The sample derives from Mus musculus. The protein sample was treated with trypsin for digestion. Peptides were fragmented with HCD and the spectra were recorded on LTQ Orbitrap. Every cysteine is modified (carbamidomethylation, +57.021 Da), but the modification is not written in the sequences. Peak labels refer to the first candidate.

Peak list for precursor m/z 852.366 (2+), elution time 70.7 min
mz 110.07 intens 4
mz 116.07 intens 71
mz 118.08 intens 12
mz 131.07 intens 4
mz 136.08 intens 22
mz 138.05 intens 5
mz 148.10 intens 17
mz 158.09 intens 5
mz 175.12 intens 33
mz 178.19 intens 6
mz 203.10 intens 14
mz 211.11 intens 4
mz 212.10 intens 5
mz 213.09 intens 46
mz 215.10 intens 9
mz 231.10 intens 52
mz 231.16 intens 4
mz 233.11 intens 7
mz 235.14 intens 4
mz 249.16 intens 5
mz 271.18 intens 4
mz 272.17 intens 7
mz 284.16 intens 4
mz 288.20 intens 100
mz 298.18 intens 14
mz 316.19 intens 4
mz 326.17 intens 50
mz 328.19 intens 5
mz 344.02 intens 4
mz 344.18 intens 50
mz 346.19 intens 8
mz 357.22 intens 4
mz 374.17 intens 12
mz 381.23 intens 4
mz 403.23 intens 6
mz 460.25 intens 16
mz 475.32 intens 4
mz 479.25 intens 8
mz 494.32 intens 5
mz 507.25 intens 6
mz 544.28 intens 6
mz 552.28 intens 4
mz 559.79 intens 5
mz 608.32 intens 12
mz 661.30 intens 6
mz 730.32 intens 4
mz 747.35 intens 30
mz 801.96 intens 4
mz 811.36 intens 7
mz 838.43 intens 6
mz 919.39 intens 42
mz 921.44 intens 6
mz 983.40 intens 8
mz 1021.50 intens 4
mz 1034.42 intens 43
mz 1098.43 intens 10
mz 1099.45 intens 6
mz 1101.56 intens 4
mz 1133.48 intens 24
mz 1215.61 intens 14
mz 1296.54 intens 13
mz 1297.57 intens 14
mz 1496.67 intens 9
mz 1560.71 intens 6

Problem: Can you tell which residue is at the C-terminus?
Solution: Arginine, written R.

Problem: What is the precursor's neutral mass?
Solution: Take the m/z, subtract 1.00728, multiply what remains by 2, and you get 1702.717 Da.

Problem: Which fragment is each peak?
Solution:
175.12,y1 +R
288.20,y2 +I
403.23,y3 +D
1098.43,y9
231.10,b2 +[+28.0313]-DS
344.18,b3 +L
507.25,b4 +Y
158.09,y1-NH3
271.18,y2-NH3
747.35,y6-CH4SO
919.39,y8-CH4SO
1034.42,y9-CH4SO
1496.67,y13-CH4SO
213.09,b2-H2O
326.17,b3-H2O
116.07,a1
203.10,a2
316.19,a3
479.25,a4
136.08,Y immonium

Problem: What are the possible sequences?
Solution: [+28.0313]-DSLYVDGDCTM[+15.9949]DIR [good]

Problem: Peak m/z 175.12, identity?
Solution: That's y1 at m/z 175.12, in other words the last residue (R), charge 1+.

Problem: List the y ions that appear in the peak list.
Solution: y1, y2, y3 and y9.

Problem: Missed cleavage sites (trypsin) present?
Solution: Count: 0.

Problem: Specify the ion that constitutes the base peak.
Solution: m/z 288.20: y2, the last 2 residues (IR), charge 1+.